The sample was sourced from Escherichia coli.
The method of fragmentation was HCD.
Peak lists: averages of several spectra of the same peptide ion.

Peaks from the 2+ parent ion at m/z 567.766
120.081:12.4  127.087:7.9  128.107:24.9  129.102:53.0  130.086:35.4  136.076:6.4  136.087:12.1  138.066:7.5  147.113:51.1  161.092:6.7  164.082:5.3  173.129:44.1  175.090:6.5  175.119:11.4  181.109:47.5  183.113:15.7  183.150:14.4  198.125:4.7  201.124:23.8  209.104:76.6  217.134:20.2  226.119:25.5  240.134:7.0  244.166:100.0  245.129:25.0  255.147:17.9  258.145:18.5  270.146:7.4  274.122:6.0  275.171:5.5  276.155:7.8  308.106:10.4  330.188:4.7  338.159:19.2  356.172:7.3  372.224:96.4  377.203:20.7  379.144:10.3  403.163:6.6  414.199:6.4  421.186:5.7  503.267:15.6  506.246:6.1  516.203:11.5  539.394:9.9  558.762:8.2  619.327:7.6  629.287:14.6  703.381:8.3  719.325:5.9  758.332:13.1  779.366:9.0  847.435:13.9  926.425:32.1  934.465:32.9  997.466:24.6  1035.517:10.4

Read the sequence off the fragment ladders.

In neutral form, the 2+ precursor at m/z 567.766 has a mass of 1133.517 Da.

Start at 19.018 (water plus a proton) and follow the y series from the C-terminus:
y1 147.113: +128.095 = K
y2 276.155: +129.042 = E
y3 377.203: +101.048 = T
y4 506.246: +129.043 = E
y5 619.327: +113.081 = L/I
y ion 779.366: +160.039 = perhaps C + G (order unknown)
y ion 926.425: +147.059 = F
y ion 997.466: +71.041 = A
Intact peptide (MH+) less the final y ion: 137.06 = H

b-ion series, N-terminus onward, starting at 1.007 (a proton):
b2 209.104: +208.097 = perhaps A + H (order unknown)
b3 356.172: +147.068 = F
b ion 516.203: +160.031 = perhaps C + G (order unknown)
b ion 629.287: +113.084 = L/I
b ion 758.332: +129.045 = E
From: last b ion; to: whole peptide (MH+ - H2O); difference: 358.18 = a gap (residues unknown)

So far the sequence reads HAF<gap 160.031>LETEK, with masses in place of the unread parts. Any L could be I.

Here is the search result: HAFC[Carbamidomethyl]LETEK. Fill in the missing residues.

- C[Carbamidomethyl]: calculated 160.031, observed 160.031
The whole peptide comes to 1133.518 Da, against 1133.517 measured.

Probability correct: 99%
Fragment matches: imm F (120.08) | y1-H2O (129.10) | y1-NH3 (130.09) | y1 (147.11) | a2 (181.11) | b2 (209.10) | y2-H2O (258.15) | y2 (276.16) | b3-H2O (338.16) | b3 (356.17) | y3 (377.20) | internal-AFC[Carbamidomethyl] (379.14) | internal-C[Carbamidomethyl]LE (403.16) | b7-H2O^2 (421.19) | y4 (506.25) | b4 (516.20) | parent-H2O^2 (558.76) | y5 (619.33) | b5 (629.29) | b6 (758.33) | y6 (779.37) | y7 (926.43) | y8 (997.47)